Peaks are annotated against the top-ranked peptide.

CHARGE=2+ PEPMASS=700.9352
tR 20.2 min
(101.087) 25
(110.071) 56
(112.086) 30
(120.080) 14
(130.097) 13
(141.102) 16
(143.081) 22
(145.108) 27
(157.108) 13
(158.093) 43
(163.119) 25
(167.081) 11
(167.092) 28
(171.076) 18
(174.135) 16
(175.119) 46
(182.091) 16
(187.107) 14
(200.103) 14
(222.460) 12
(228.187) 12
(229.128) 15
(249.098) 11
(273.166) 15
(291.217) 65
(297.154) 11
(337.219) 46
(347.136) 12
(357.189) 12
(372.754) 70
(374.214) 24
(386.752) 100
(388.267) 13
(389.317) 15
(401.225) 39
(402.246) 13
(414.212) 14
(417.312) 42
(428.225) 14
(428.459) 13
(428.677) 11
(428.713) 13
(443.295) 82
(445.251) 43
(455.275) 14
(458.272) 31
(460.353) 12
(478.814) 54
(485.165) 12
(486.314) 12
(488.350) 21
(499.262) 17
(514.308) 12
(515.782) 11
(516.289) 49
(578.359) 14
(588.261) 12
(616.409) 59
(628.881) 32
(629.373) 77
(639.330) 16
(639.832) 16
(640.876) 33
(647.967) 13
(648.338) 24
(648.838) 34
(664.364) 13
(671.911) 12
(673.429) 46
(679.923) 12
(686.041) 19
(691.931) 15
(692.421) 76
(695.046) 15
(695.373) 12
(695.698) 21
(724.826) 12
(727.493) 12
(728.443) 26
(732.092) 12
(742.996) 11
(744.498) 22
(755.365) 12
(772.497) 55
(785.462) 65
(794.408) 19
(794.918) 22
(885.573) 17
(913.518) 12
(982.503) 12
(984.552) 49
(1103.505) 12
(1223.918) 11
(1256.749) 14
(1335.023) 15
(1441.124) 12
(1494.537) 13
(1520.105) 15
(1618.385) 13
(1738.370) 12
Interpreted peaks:
112.086,R-NH3 immonium
143.081,internal AA
145.108,cleaved tag
157.108,y(1)-H2O
158.093,y(1)-NH3
175.119,y(1)
200.103,internal AQ
229.128,y(2)-NH3
357.189,y(3)-NH3
374.214,y(3)
386.752,b(5)^2+
389.317,a(1)
417.312,b(1)
428.225,y(4)-NH3
443.295,b(6)^2+
445.251,y(4)
460.353,a(2)
478.814,b(7)^2+
488.350,b(2)
499.262,y(5)-NH3
516.289,y(5)
578.359,b(9)^2+
616.409,b(3)
629.373,y(6)
673.429,b(4)
691.931,prec-H2O^2+
692.421,prec-NH3^2+
728.443,y(7)
744.498,a(5)
772.497,b(5)
785.462,y(8)
885.573,b(6)
913.518,y(9)
984.552,y(10)
Suggested sequence: (itraq4)-K(itraq4)AQGVLAAQAR - 0.99
Mods: an iTRAQ 4-plex tag on the N-terminus and an iTRAQ 4-plex tag on K1
Theoretical neutral mass: 1399.8503 Da
Mass error: +3.9 ppm
Cleavages seen: 10 of 10
Protein's organism: Homo sapiens
Precursor neutral mass: 1399.856 Da

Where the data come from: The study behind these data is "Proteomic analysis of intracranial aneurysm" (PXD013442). Sample origin: Homo sapiens. Recorded for this sample: material: brain vessel tissue; groups in itraq mix: control and three intracranial aneurysm subgroups (pooled). Digest: trypsin. Acquisition details: instrument LTQ Orbitrap, fragmentation HCD.